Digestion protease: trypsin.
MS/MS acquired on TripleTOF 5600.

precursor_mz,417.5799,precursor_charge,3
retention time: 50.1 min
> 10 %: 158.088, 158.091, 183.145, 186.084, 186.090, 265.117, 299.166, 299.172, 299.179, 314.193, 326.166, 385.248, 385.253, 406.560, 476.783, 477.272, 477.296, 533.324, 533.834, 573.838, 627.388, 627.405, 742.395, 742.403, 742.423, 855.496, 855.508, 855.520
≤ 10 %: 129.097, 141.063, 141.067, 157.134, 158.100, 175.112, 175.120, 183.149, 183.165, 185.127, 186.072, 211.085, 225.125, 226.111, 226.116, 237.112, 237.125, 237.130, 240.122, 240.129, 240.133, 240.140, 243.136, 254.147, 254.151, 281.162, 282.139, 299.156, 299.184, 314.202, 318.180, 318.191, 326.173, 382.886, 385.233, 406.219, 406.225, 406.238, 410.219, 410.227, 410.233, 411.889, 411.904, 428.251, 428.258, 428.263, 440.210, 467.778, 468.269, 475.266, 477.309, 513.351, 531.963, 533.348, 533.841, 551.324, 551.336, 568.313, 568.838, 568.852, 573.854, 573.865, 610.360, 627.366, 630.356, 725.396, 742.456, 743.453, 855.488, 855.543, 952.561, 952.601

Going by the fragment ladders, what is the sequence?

Precursor (3+) at m/z 417.5799: neutral mass 1249.718 Da.

y ladder, read from the C-terminal end, beginning with water plus a proton (19.018):
y1 175.120: +156.102 = R
y3 385.253: +210.133 = a gap (could be L/I + P, in either order)
y4 513.351: +128.098 = K
y5 627.388: +114.037 = N
y6 742.423: +115.035 = D
y7 855.508: +113.085 = L/I
y8 952.561: +97.053 = P
Interval from the last y ion to the full peptide (MH+): 298.16 = a gap, left open

b-ion series, N-terminus onward, starting at 1.007 (a proton):
b2 186.090: +185.083 = a gap (could be A + N, or G + Q, in either order)
b3 299.172: +113.082 = L/I

From these steps alone: [185.083]LPLDNK[210.133]R. Any L could be I.

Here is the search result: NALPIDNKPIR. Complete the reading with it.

NA weighs 185.080, for the gap of 185.083.
PI weighs 210.137, for the gap of 210.133.
Peptide mass: 1249.714 Da (calculated).

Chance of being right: 99%
Peak annotations: 476.783: y(8)++ | 533.324: y(9)++ | 742.423: y(6)+ | 299.172: b(3)+ | 385.253: y(3)+ | 186.090: b(2)+ | 627.388: y(5)+ | 158.091: a(2)+ | 855.508: y(7)+ | 314.202: y(5)++ | 568.838: y(10)++ | 952.561: y(8)+ | 326.173: internal-PID | 281.162: b(3)-H2O+ | 318.191: y(8)+++ | 411.904: prec-NH3+++ | 428.258: y(7)++ | 467.778: y(8)-H2O++ | 468.269: y(8)-NH3++ | 513.351: y(4)+ | 568.313: internal-PIDNK | 725.396: y(6)-NH3+ | 175.120: y(1)+